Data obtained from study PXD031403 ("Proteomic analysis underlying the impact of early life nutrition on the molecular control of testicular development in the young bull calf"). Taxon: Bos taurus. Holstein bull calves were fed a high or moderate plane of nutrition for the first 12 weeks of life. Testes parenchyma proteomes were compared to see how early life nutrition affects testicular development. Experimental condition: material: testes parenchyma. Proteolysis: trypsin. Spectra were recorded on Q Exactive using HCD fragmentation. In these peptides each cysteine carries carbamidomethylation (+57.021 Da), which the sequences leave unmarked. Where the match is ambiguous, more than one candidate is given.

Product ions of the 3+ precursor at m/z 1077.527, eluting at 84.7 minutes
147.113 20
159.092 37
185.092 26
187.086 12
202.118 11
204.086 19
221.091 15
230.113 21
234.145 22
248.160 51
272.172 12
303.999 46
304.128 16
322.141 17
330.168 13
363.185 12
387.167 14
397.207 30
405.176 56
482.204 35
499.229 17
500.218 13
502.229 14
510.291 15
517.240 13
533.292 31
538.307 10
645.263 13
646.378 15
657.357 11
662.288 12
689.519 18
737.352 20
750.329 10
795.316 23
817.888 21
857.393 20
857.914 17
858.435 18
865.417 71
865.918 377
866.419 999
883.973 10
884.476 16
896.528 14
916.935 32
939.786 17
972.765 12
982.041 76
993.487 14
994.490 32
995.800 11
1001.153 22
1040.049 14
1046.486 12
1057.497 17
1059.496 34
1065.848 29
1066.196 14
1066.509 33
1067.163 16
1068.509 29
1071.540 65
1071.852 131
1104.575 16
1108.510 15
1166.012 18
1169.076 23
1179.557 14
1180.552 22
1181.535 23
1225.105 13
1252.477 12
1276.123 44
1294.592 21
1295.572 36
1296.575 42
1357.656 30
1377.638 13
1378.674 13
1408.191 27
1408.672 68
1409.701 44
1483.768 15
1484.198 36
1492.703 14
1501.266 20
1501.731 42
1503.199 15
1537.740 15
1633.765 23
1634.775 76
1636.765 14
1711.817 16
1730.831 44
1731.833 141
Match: QTWTYSQEEDPVREQSGLEAHLLGLDTK - 0.90
Molecular formula: C140H216N38O50; Monoisotopic mass: 3229.5528 Da; Explained intensity: 15%; Species: Bos taurus; Neutral mass: 3229.559 Da; Residues the ladder does not order: Q1-T2, Y5-D10, P11-V12, R13-A20, H21-L22, G24-L25
Assigned peaks: 147.113 -> y1 | 248.160 -> y2 | 363.185 -> y3 | 533.292 -> y5 | 646.378 -> y6 | 896.528 -> y8 | 883.973 -> y16²⁺ | 982.041 -> y18²⁺ | 1357.656 -> y24²⁺ | 1408.191 -> y25²⁺ | 1001.153 -> y26³⁺ | 230.113 -> b2 | 517.240 -> b4 | 1492.703 -> y26-NH3²⁺ | 499.229 -> b4-H2O | 500.218 -> b4-NH3 | 662.288 -> b5-H2O | 202.118 -> a2 | 1071.852 -> precursor-NH3³⁺ | 159.092 -> immonium W | 884.476 -> y16²⁺ isotope